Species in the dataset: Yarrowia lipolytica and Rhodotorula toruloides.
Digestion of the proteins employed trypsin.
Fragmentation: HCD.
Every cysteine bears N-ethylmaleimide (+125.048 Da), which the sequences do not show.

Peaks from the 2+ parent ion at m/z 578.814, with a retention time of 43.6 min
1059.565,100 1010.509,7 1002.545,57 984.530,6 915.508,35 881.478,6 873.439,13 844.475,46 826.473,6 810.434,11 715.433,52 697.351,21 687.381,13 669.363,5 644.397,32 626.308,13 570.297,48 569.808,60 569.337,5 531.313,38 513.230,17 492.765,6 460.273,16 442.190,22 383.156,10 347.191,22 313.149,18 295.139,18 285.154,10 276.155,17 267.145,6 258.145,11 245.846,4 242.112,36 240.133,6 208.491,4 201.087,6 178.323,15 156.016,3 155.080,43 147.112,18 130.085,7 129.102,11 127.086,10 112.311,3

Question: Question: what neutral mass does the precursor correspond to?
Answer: 1155.613 Da, calculated as (m/z − 1.00728) × 2.

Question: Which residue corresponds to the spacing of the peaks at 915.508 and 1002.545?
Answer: The step is 87.037; serine (S) has residue mass 87.032 and matches it.

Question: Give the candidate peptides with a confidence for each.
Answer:
1. PGSAEALALAEK (0.99)

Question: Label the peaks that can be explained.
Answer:
| m/z | ion |
|---|---|
| 1059.565 | y11 |
| 569.808 | p-H2O++ |
| 1002.545 | y10 |
| 715.433 | y7 |
| 570.297 | p-NH3++ |
| 844.475 | y8 |
| 155.080 | b2 |
| 531.313 | y5 |
| 242.112 | b3 |
| 915.508 | y9 |
| 644.397 | y6 |
| 442.190 | b5 |
| 347.191 | y3 |
| 697.351 | b8 |
| 313.149 | b4 |
| 295.139 | b4-H2O |
| 147.112 | y1 |
| 513.230 | b6 |
| 276.155 | y2 |
| 460.273 | y4 |
| 626.308 | b7 |
| 258.145 | y2-H2O |
| 810.434 | b9 |
| 129.102 | y1-H2O |
| 127.086 | a2 |
| 285.154 | a4 |
| 130.085 | y1-NH3 |
| 1010.509 | b11 |
| 201.087 | internal AE |
| 492.765 | y10-H2O++ |
| 881.478 | b10 |
| 826.473 | y8-H2O |
| 984.530 | y10-H2O |

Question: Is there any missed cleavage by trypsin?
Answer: There are none.

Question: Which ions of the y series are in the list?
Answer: y1, y2, y3, y4, y5, y6, y7, y8, y9, y10 and y11.